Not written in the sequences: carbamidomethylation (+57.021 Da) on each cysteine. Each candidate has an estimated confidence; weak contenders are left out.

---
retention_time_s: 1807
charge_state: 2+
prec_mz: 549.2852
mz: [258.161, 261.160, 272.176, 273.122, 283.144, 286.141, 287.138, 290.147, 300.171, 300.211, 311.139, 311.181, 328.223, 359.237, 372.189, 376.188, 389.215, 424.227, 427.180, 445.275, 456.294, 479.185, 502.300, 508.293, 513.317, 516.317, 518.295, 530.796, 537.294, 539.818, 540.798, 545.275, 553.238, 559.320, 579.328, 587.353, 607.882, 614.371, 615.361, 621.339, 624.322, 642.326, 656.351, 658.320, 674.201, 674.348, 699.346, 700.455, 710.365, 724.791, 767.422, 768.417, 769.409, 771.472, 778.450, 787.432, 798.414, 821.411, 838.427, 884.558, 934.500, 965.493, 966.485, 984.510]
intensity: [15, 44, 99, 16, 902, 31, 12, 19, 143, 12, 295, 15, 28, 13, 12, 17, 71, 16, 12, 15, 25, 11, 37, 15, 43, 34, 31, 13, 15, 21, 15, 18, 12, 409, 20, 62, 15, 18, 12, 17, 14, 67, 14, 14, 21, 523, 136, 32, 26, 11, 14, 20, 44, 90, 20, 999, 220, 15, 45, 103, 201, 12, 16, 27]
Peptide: YFLDGLVDR
Confidence: 0.99
Mods: none
Elemental formula: C51H76N12O15
Theoretical neutral mass: 1096.5553 Da
Share of listed intensity explained: 68%
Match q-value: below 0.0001
Protein match: ABC transporter, ATP-binding protein (MXAN_2407, Q1D9P6)
Stretches of unproven order: D8-R9
Matched peaks:
- 290.147: y_2
- 389.215: y_3
- 502.300: y_4
- 559.320: y_5
- 674.348: y_6
- 787.432: y_7
- 934.500: y_8
- 311.139: b_2
- 424.227: b_3
- 273.122: y_2-NH3
- 372.189: y_3-NH3
- 283.144: a_2
- 261.160: internal FL
- 286.141: internal LDG
- 376.188: internal FLD
Apparently also in the isolation window: TLLAIAAGLQK [z=2] - b_3 328.223, y_4 445.275, y_5 516.317, y_6 587.353, y_8 771.472, y_9 884.558

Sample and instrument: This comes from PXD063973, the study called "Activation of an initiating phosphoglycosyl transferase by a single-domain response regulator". The material is from Myxococcus xanthus DK 1622. Experimental condition: strain: DK1622 background; material: cells. Digestion enzyme: trypsin. Measured on Orbitrap Exploris 480 (HCD).